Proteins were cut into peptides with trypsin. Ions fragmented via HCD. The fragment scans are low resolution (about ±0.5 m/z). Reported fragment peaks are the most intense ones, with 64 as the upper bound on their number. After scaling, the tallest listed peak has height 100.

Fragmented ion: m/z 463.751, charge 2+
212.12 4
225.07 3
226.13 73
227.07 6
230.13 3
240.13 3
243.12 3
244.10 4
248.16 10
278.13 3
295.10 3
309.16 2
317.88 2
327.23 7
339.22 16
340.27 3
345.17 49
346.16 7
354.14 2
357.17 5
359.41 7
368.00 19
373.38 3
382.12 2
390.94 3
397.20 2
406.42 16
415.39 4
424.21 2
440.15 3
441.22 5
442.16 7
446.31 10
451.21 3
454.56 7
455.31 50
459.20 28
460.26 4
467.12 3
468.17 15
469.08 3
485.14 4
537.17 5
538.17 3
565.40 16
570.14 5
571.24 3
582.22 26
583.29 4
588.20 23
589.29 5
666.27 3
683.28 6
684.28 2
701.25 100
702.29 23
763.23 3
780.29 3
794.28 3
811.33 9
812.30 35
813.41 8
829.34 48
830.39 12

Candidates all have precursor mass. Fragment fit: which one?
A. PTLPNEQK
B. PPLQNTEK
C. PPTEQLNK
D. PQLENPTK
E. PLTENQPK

Candidate D: PQLENPTK.

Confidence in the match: secure
Peaks accounted for: {"b2": 226.13, "y2": 248.16, "y3-18": 327.23, "b3": 339.22, "y3": 345.17, "a4": 440.15, "y4-18": 441.22, "y4-17": 442.16, "b4-17": 451.21, "y4": 459.20, "y4 iso1": 460.26, "b4": 468.17, "b4 iso1": 469.08, "b5": 582.22, "b5 iso1": 583.29, "y5": 588.20, "y5 iso1": 589.29, "y6-18": 683.28, "y6": 701.25, "y6 iso1": 702.29, "b7-17": 763.23, "b7": 780.29, "y7-18": 811.33, "y7": 829.34, "y7 iso1": 830.39}